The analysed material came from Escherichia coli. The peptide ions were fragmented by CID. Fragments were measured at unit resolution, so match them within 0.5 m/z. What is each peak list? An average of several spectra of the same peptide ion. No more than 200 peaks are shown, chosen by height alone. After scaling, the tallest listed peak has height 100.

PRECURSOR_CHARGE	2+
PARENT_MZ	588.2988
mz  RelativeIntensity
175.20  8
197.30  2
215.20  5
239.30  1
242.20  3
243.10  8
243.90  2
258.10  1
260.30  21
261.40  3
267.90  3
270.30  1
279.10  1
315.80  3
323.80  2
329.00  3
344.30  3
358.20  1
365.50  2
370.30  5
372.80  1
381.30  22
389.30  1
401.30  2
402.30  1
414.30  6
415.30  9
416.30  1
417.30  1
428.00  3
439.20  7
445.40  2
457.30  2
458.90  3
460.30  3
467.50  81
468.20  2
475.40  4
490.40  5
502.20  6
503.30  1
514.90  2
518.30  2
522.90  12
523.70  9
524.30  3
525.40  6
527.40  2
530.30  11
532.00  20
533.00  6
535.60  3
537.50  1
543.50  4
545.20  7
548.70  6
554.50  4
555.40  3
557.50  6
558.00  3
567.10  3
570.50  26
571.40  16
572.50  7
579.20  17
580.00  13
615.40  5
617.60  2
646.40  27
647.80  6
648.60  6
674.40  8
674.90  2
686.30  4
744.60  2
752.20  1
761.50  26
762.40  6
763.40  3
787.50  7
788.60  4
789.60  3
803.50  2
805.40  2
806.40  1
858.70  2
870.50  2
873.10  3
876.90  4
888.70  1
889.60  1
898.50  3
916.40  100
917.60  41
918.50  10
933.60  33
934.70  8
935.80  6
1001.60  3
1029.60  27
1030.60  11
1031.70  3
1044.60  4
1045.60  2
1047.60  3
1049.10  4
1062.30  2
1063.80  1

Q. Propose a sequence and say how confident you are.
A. IEGDDRTELK
Certainty: 99%

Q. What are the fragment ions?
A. y2 260.30; y4 490.40; y5 646.40; y5^2 323.80; y6 761.50; y6^2 381.30; y8 933.60; y8^2 467.50; y9^2 532.00; b2 243.10; b4 415.30; b5 530.30; b6 686.30; b7 787.50; b8 916.40; b9 1029.60; y9-H2O 1044.60; y9-H2O^2 522.90; b8-H2O 898.50; a2 215.20; a9 1001.60; precursor-H2O^2 579.20; b4+i 416.30; y6+i 762.40; b7+i 788.60; b8+i 917.60; y8+i 934.70; b9+i 1030.60

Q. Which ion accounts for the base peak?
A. m/z: 916.40 | Ion: b8 | Description: the first 8 residues (IEGDDRTE), charge 1+

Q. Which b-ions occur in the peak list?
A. b2, b4, b5, b6, b7, b8 and b9.

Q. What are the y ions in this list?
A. y2, y4, y5, y6, y8 and y9.

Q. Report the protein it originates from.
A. Ribonuclease E (rne, P21513), residues 143 to 152.